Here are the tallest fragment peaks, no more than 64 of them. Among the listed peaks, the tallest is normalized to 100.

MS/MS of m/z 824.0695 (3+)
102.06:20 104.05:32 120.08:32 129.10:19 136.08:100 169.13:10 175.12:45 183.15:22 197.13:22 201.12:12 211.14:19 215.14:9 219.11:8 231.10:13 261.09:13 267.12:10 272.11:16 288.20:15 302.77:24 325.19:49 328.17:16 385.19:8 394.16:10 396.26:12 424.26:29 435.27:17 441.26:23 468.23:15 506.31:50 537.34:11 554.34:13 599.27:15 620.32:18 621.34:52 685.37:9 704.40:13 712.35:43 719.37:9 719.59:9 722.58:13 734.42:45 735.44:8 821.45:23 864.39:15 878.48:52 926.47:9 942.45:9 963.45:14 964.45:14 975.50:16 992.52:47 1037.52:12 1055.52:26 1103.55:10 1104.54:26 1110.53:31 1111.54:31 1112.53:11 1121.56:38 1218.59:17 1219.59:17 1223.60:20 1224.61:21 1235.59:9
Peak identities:
- imm(Y), 136.08
- y8, 878.48
- y5, 621.34
- y4, 506.31
- y9, 992.52
- y6, 734.42
- y1, 175.12
- b6, 712.35
- y10, 1121.56
- imm(F), 120.08
- imm(M), 104.05
- b9, 1055.52
- y10-17, 1104.54
- int PVMI, 441.26
- y7, 821.45
- int PV, 197.13
- imm(E), 102.06
- y3, 435.27
- b10+i, 1219.59
- b10, 1218.59
- b2, 272.11
- int PVM, 328.17
- y9-17, 975.50
- b5, 599.27
- y2, 288.20
- b4, 468.23
- int PVMII, 554.34
- int ME, 261.09
- int TE, 231.10
- int SL, 201.12
- b9-18, 1037.52
- int TEY, 394.16
- y10-18, 1103.55
- int PV-28, 169.13
- int IT, 215.14
- b8, 926.47
- y11-17, 1235.59
- int AF, 219.11
Likeliest peptide: C[Pyro-carbamidomethyl]KPVMIITEYMENGSLDAFLR [0.75]

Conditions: The study covers Mus musculus and Rattus norvegicus. The proteins had been digested by trypsin. Ions fragmented via HCD.